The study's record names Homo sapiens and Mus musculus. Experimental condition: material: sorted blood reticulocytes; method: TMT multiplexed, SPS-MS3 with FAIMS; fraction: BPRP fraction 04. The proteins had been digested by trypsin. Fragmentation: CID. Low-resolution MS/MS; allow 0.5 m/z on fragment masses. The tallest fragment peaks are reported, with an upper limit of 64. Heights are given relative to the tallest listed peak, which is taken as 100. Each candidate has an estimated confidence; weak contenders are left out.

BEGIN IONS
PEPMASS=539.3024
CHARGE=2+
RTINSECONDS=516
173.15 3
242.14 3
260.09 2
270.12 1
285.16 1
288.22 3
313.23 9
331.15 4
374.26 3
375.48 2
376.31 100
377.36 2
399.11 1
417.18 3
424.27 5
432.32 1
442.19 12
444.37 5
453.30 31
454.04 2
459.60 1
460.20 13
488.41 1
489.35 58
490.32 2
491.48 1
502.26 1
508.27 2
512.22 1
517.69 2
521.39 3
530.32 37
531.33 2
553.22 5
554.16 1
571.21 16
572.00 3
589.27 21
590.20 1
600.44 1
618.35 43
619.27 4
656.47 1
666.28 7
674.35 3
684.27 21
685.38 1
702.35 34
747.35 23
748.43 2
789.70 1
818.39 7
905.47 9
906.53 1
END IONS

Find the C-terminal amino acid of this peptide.
Lysine, symbol K.

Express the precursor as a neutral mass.
In daltons, 1076.590, from (m/z − 1.00728) × 2.

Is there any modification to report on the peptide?
Yes; a TMT 6/10/11-plex tag on K8.

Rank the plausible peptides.
TASAEEIK[TMT6plex] (prob. 0.99)

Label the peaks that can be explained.
b2 173.15
b3-H2O 242.14
b3 260.09
b4-H2O 313.23
b4 331.15
y4++ 374.26
y1 376.31
y1 iso1 377.36
b5-H2O 442.19
y6-H2O++ 444.37
y6++ 453.30
b5 460.20
y2 489.35
y2 iso1 490.32
prec-H2O++ 530.32
b6-H2O 571.21
b6 589.27
b6 iso1 590.20
y3 618.35
y3 iso1 619.27
a7 674.35
b7-H2O 684.27
b7-H2O iso1 685.38
b7 702.35
y4 747.35
y4 iso1 748.43
y5 818.39
y6 905.47
y6 iso1 906.53

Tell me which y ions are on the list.
y1, y2, y3, y4, y5 and y6.

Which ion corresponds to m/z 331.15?
The m/z 331.15 peak is b4, meaning the first 4 residues (TASA), charge 1+.

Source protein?
Phospholipase A-2-activating protein (PLAA, Q9Y263, Homo sapiens), residues 304 to 311; it is shared, with other genes numbering 1.

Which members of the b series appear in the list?
b2, b3, b4, b5, b6 and b7.